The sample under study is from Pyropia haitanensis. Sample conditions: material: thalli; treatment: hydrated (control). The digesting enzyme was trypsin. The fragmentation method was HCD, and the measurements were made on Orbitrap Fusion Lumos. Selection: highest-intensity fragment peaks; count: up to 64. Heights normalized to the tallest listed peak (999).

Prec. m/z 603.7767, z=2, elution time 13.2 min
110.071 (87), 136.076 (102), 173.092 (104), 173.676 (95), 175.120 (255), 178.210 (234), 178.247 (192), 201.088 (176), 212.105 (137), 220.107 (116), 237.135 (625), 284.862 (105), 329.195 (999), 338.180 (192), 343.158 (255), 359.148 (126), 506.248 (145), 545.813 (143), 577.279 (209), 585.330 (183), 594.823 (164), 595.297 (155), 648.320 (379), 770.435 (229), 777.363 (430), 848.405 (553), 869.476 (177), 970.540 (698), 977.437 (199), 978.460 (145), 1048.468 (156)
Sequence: ASAEAEAAMAER
Confidence in the match: confident, 99%
Modifications: none
Chemical formula: C47H79N15O20S
Monoisotopic mass: 1205.5347 Da
Backbone bonds with an ion: 8 of 11
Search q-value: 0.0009
Measured neutral mass: 1205.539 Da
Residues whose order the peaks leave open: A1-S2, M9-E11
Explained peaks: y1 at 175.120, y4 at 506.248, y5 at 577.279, y6 at 648.320, y7 at 777.363, y8 at 848.405, y9 at 977.437, y10 at 1048.468, b3-H2O at 212.105